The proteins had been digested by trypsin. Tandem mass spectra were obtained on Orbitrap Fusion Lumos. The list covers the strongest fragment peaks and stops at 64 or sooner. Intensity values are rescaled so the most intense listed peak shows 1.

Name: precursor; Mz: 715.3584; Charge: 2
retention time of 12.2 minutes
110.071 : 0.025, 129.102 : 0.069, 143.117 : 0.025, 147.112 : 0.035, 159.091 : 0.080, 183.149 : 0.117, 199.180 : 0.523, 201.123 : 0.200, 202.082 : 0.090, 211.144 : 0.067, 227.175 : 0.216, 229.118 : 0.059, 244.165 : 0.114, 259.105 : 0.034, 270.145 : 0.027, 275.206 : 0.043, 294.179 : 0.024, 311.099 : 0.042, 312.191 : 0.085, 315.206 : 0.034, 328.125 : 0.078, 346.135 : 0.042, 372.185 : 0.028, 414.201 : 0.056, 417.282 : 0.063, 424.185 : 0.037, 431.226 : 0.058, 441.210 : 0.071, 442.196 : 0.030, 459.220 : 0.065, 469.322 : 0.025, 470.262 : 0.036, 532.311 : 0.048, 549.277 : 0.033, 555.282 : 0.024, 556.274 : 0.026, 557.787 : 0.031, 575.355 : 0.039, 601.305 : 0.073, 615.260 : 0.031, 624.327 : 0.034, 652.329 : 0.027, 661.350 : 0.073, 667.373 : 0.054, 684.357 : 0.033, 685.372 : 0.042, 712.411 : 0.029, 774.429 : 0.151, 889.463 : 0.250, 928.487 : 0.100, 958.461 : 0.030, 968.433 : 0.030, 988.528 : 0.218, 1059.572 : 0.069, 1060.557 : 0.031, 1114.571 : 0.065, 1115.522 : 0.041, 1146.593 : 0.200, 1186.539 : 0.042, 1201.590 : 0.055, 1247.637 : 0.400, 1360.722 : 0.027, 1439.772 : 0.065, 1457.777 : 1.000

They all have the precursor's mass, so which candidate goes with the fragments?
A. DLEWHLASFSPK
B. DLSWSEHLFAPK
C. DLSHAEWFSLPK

DLSWSEHLFAPK (B). Totals of matched b and y ions: 6 for A, 14 for B and 8 for C.

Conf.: confident, 99%
Identified fragments: imm. H (110.071), y1-H2O (129.102), y1 (147.112), imm. W (159.091), a2 (201.123), b2 (229.118), y2 (244.165), y3 (315.206), y9-NH3²⁺ (549.277), y9²⁺ (557.787), y5 (575.355), y10²⁺ (601.305), y6 (712.411), y8 (928.487), b8 (968.433), y9 (1114.571), b9 (1115.522), b10 (1186.539), y10 (1201.590)